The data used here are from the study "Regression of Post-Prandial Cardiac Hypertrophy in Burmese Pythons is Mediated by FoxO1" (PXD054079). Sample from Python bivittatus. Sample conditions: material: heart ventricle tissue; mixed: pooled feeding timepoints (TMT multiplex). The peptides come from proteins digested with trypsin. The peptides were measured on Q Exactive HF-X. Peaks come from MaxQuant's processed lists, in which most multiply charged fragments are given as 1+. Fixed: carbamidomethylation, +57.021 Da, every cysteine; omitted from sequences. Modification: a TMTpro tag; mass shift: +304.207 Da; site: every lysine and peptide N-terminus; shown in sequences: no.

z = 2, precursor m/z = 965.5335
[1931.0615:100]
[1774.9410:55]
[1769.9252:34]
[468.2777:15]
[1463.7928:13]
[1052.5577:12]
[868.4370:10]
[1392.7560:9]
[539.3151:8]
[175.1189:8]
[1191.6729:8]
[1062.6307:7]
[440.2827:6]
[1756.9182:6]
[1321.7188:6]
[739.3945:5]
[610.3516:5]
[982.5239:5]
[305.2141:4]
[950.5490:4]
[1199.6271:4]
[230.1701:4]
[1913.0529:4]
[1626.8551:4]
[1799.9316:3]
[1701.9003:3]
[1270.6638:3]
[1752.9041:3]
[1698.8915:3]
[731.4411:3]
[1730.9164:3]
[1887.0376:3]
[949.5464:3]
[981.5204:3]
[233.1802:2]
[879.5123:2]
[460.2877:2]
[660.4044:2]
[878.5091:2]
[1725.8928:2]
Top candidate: YAAEEIAFATVTALR
ID confidence: 99%
Elemental formula: C82[13C]7H141N19[15N]2O26
Share of listed intensity explained: 29%
Bonds covered: 11 of 14
Source protein: Fructose-bisphosphate aldolase (ALDOA, A0A9F2MXU9)
Organism: Python bivittatus
Observed mass: 1929.052 Da
Order not shown by the fragments: T10-V11, T12-L14
Peak identities:
175.1189,y1
460.2877,y4
660.4044,y6
731.4411,y7
878.5091,y8
949.5464,y9
1062.6307,y10
1191.6729,y11
468.2777,b1
539.3151,b2
610.3516,b3
739.3945,b4
868.4370,b5
981.5204,b6
1052.5577,b7
1199.6271,b8
1270.6638,b9
440.2827,a1
305.2141,tag ion